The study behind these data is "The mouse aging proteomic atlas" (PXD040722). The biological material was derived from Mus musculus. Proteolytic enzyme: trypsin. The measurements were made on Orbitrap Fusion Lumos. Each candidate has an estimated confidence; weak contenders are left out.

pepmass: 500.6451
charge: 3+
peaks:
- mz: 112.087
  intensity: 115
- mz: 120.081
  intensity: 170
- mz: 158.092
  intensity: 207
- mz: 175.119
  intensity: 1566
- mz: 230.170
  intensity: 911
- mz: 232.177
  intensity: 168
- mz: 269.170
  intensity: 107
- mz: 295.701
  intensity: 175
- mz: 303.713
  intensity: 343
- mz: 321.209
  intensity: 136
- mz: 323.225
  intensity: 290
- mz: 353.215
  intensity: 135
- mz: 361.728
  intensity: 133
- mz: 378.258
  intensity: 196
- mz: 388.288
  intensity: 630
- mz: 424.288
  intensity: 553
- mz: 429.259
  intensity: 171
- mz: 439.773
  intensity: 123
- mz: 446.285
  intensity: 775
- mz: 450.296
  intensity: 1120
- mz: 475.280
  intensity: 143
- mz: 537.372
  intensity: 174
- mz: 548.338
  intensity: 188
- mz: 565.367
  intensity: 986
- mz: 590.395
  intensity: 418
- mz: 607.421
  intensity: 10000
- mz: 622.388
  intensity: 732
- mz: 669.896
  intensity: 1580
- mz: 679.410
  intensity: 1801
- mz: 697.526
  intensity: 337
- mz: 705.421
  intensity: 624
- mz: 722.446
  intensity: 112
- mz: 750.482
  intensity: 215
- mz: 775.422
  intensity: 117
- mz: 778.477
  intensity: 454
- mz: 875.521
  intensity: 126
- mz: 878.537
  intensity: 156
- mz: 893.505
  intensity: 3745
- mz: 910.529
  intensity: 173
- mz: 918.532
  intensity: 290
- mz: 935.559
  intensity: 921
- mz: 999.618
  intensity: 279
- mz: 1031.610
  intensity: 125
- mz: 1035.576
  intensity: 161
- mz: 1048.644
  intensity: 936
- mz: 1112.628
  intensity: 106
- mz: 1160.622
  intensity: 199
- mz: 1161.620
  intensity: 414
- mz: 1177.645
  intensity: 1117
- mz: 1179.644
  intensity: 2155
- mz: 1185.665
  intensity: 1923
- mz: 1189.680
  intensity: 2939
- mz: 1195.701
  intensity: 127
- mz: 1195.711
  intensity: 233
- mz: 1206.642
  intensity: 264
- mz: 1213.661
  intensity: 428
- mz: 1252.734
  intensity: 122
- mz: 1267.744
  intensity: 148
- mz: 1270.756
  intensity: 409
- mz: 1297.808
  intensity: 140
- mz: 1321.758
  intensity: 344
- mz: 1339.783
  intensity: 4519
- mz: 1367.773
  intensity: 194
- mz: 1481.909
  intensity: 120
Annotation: y2 607.421, b6 893.505, b4 679.410, y1 175.119, b2 565.367, y7 1048.644, y6 935.559, b3 622.388, y3-17 705.421, a1 424.288, b5 778.477, y2-17 590.395, y6-17 918.532, a5 750.482, y1-17 158.092, internal-DK(+304.21) 548.338, y2-17(2+) 295.701, a2 537.372, imm(F) 120.081, y5 878.537, y3-17(2+) 353.215, y3(2+) 361.728, y7-17 1031.610, y5(2+) 439.773, imm(R-17) 112.087, y3 722.446
Candidates:
1. (+304.21)-FLGGVDK(+304.21)R, 0.99
Theoretical neutral mass: 1498.9117 Da; Matched intensity: 51%; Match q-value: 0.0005; Source protein: ADP/ATP translocase 2 (Slc25a5, P51881); Position in protein: 99-106; Protein's organism: Mus musculus; Measured neutral mass: 1498.913 Da; Order taken from the database: none